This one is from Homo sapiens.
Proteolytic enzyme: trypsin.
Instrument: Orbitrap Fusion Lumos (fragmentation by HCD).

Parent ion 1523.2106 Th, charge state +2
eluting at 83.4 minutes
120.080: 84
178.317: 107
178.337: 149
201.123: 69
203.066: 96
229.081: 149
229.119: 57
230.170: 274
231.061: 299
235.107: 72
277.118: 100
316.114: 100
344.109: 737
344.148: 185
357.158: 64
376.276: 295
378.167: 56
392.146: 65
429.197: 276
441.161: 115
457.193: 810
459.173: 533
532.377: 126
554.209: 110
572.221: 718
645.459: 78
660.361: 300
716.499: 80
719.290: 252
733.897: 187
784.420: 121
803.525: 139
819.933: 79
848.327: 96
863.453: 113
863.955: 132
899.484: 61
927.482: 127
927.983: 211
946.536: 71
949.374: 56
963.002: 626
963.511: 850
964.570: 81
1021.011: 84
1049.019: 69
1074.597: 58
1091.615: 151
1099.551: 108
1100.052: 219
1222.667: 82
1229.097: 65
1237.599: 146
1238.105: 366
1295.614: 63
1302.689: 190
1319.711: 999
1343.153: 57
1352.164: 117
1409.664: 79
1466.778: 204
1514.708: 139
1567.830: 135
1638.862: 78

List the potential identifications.
[Acetyl]-ADDLDFETGDAGASATFPMQC[Carbamidomethyl]SALRK[TMT6plex] [99%]

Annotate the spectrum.
  120.080 F immonium
  201.123 internal-DL-CO
  203.066 internal-DD-CO
  229.081 b2
  229.119 internal-DL
  230.170 cleaved tag
  231.061 internal-DD
  277.118 internal-FE
  316.114 a3
  344.109 b3
  344.148 internal-DDL
  357.158 internal-PMQ
  376.276 y1
  378.167 internal-FET
  392.146 internal-DFE
  429.197 a4
  457.193 b4
  459.173 internal-DDLD
  532.377 y2
  554.209 b5-H2O
  572.221 b5
  645.459 y3
  716.499 y4
  719.290 b6
  803.525 y5
  848.327 b7
  863.453 y13^2
  863.955 y13^2+i
  927.482 y15^2
  927.983 y15^2+i
  946.536 y6-NH3
  949.374 b8
  963.002 y16^2
  963.511 y16^2+i
  1049.019 y18^2
  1074.597 y7-NH3
  1091.615 y7
  1099.551 y19^2
  1100.052 y19^2+i
  1222.667 y8
  1229.097 y21-NH3^2
  1237.599 y21^2
  1238.105 y21^2+i
  1302.689 y9-NH3
  1319.711 y9
  1343.153 y23-NH3^2
  1466.778 y10
  1514.708 parent-NH3^2
  1567.830 y11
  1638.862 y12

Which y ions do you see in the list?
y1, y2, y3, y4, y5, y7, y8, y9, y10, y11, y12, y13, y15, y16, y18, y19 and y21.

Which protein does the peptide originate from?
Eukaryotic translation initiation factor 5A-1 (EIF5A, P63241), residues 2 to 27 (not unique: other genes encoding it, 1).

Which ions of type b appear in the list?
b2, b3, b4, b5, b6, b7 and b8.

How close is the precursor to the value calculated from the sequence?
Theoretical m/z 1523.2102; mass error +0.3 ppm.